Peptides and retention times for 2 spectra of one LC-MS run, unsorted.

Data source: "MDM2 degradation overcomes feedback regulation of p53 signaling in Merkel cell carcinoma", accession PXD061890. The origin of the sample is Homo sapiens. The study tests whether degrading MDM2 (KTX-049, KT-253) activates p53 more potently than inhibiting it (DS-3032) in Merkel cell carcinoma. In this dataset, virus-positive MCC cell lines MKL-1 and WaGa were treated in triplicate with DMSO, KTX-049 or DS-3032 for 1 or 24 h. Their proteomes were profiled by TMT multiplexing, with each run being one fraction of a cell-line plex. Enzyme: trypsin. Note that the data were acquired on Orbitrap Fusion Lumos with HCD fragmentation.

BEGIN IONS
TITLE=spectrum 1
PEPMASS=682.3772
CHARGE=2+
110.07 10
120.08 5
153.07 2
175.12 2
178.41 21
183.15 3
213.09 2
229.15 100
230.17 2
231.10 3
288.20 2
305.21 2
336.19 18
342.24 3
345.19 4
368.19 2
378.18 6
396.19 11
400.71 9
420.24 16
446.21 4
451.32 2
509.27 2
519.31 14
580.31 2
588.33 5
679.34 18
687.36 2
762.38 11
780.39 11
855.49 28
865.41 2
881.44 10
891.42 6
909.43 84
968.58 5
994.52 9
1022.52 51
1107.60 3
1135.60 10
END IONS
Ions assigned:
* 229.15 = y(2) +PL
* 342.24 = y(3) +L
* 420.24 = b(1) +[TMTpro]-D
* 519.31 = b(2) +V
* 679.34 = b(3) +C[Carbamidomethyl]
* 780.39 = b(4) +T
* 909.43 = b(5) +E
* 1022.52 = b(6) +L
* 1135.60 = b(7) +L
* 762.38 = b(4)-18
* 891.42 = b(5)-18
* 881.44 = a(5)
* 994.52 = a(6)
* 1107.60 = a(7)
* 213.09 = TE-18 internal
* 231.10 = TE internal
* 305.21 = tag ion
Assignment: [TMTpro]-DVC[Carbamidomethyl]TELLPL [firm, 99%]
RT (min): 81.9

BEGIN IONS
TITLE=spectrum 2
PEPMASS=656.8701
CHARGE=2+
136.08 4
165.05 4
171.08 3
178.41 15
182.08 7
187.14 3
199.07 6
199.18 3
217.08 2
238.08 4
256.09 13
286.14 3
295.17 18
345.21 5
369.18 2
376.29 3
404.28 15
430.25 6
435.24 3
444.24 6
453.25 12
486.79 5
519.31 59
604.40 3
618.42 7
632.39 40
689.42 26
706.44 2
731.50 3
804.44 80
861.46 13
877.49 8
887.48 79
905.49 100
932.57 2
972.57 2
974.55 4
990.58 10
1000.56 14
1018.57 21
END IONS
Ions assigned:
* 182.08 = y(1) +Y
* 295.17 = y(2) +I
* 404.28 = b(1) +[TMTpro]-V
* 519.31 = b(2) +D
* 632.39 = b(3) +I
* 689.42 = b(4) +G
* 804.44 = b(5) +D
* 905.49 = b(6) +T
* 1018.57 = b(7) +I
* 887.48 = b(6)-18
* 1000.56 = b(7)-18
* 376.29 = a(1)
* 604.40 = a(3)
* 877.49 = a(6)
* 990.58 = a(7)
* 199.07 = DT-18 internal
* 217.08 = DT internal
* 286.14 = DIG internal
* 136.08 = imm(Y)
Assignment: [TMTpro]-VDIGDTIIY [firm, 99%]
RT (min): 70.2